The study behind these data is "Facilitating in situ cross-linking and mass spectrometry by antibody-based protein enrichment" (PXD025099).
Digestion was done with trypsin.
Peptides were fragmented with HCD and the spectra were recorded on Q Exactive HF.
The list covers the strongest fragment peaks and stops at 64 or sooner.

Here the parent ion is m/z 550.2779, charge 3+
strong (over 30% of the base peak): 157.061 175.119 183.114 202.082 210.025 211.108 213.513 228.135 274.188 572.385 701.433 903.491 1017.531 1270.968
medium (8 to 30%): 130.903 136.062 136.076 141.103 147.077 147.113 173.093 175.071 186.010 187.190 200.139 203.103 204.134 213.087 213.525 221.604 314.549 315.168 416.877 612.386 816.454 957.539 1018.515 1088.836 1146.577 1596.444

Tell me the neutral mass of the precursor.
First m/z − 1.00728, then × 3: 1647.812 Da.

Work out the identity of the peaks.
147.077 internal SS-CO, 157.061 internal SS-H2O, 175.071 internal SS, 175.119 y1, 200.139 a2, 202.082 internal NS, 211.108 b2-NH3, 228.135 b2, 274.188 y2, 315.168 b3, 572.385 y5, 701.433 y6, 816.454 y7, 903.491 y8, 1017.531 y9, 1146.577 y10

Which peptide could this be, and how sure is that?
{"INSSTENSDEGLKVR": "secure, 99%"}

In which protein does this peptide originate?
DNA excision repair protein ERCC-5 (ERCC5, P28715), residues 421 to 435.

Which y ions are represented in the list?
y1, y2, y5, y6, y7, y8, y9 and y10.

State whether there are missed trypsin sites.
The sequence shows 1: after K13.